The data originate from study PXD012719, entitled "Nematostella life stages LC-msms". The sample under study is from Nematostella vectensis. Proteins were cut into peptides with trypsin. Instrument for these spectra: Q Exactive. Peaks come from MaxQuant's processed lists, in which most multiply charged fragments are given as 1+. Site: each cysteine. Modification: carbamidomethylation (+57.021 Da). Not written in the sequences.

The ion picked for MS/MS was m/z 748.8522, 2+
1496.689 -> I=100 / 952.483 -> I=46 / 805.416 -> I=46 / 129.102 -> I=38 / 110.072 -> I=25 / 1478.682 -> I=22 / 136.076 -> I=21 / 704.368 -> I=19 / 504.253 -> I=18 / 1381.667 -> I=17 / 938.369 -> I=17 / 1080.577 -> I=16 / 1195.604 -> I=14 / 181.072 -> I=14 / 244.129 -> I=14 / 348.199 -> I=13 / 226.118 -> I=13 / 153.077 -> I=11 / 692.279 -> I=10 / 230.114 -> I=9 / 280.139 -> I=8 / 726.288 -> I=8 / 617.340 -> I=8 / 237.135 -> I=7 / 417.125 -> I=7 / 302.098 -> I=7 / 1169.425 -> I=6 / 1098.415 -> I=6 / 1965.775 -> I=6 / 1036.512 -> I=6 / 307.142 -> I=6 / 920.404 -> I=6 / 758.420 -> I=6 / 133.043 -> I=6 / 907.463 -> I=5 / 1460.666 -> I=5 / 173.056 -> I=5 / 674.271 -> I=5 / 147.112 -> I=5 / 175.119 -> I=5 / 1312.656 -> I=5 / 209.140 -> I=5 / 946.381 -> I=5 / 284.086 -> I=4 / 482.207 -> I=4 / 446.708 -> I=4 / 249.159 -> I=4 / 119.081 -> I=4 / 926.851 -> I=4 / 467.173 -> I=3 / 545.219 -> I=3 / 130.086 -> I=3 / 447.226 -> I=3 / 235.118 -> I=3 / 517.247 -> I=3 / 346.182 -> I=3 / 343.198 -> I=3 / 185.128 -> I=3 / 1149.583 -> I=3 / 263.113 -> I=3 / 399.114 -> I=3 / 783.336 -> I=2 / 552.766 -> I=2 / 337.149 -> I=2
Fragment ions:
- y1, 175.119
- y3, 346.182
- y4, 447.226
- y5, 504.253
- y6, 617.340
- y7, 704.368
- y8, 805.416
- y9, 952.483
- y10, 1080.577
- y11, 1195.604
- y13, 1381.667
- b2, 173.056
- b3, 302.098
- b4, 417.125
- b5, 545.219
- b3-18, 284.086
- b4-18, 399.114
- b6-18, 674.271
- parent, 1496.689
ID: DGEDKFTSLGTGNR
Match confidence: high
Modifications: none
Precursor mass error: -0.3 ppm
Matched intensity: 48%
Bonds covered: 12 of 13
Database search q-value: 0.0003
Source protein: procollagen-proline 4-dioxygenase (NEMVEDRAFT_v1g120225, A7SJ24)
Protein positions: 432-445
Organism: Nematostella vectensis
Observed mass: 1495.690 Da